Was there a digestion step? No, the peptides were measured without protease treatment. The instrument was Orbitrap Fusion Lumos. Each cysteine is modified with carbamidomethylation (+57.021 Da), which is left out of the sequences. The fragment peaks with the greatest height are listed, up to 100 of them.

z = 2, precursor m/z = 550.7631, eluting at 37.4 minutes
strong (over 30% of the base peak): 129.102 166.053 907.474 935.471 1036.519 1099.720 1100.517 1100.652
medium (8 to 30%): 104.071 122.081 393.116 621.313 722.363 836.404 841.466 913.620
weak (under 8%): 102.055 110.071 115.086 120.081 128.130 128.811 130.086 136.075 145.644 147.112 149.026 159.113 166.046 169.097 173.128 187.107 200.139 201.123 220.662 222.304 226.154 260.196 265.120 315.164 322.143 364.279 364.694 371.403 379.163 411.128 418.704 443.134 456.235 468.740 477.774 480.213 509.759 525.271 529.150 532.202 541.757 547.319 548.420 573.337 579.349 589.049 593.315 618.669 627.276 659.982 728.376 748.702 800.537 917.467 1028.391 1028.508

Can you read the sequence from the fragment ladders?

With a charge of 2+, the precursor at m/z 550.7631 amounts to 1099.512 Da as a neutral molecule.

y ladder, starting at 19.018 for water plus a proton, read from the C-terminus:
y1 166.053: +147.035 = M(+15.99)
y2 265.120: +99.067 = V
y3 322.143: +57.023 = G
y4 379.163: +57.020 = G
y5 480.213: +101.050 = T
y6 627.276: +147.063 = F
Taking the last y ion from MH+ leaves 473.24 = a gap (residues unknown)

Take a proton (1.007) as the start and read the b series from the N-terminus:
b 621.313: +620.306 = a gap (residues unknown)
b 722.363: +101.050 = T
b 836.404: +114.041 = tentatively N, or G + G
b 935.471: +99.067 = V
End of the b ladder to MH+ - H2O: 147.04 = M(+15.99)

Reading, N- to C-terminus: <gap 473.24>FTGGVM[Oxidation] (unresolved stretches are given as masses).

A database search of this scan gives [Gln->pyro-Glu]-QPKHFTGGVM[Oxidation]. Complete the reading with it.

473.24: [Gln->pyro-Glu]-QPKH, 473.239 by calculation
Peptide mass: 1099.512 Da (calculated).

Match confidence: 0.99
Peak annotations: 166.053 -> y1; 265.120 -> y2; 322.143 -> y3; 379.163 -> y4; 480.213 -> y5; 627.276 -> y6; 621.313 -> b5; 722.363 -> b6; 836.404 -> b8; 418.704 -> b8^2+; 935.471 -> b9; 102.055 -> y1-64; 201.123 -> y2-64; 315.164 -> y4-64; 456.235 -> b4-18; 917.467 -> b9-18; 593.315 -> a5; 907.474 -> a9; 541.757 -> p-18^2+; 1100.517 -> p; 110.071 -> imm H; 120.081 -> imm F